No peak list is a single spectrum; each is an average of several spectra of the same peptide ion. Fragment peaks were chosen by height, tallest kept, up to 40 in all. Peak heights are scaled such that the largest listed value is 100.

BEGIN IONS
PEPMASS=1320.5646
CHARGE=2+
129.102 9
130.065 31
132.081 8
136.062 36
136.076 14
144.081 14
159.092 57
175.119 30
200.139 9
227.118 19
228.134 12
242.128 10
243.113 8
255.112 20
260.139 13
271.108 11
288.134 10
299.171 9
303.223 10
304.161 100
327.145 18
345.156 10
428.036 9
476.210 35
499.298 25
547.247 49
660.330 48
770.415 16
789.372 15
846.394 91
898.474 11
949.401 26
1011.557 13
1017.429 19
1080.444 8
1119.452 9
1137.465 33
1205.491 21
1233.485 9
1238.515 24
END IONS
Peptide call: QVIDASH(ph)AEGKWTGMCGELAGDER
Chance of being right: 0.99
Mods: phosphorylation on H7; Calculated mass: 2639.1146 Da; Protein: Phosphoenolpyruvate-protein phosphotransferase (ptsI, P08839); Stretches of unproven order: Q1-V2, I3-W12, G21-D22
Assignments: y(2) = 304.16 | y(8) = 846.39 | immonium W = 159.09 | y(5) = 547.25 | y(6) = 660.33 | y(4) = 476.21 | y(11) = 1137.47 | y(1) = 175.12 | y(9) = 949.40 | y(12) = 1238.52 | int. WTG-H2O = 327.15 | y(7) = 789.37 | int. WT-CO = 260.14 | b(2) = 228.13 | int. WTG = 345.16 | int. WT = 288.13 | y(11)-H2O = 1119.45 | a(2) = 200.14 | y(10) = 1080.44

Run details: Organism of origin: Escherichia coli. Dissociation method: HCD.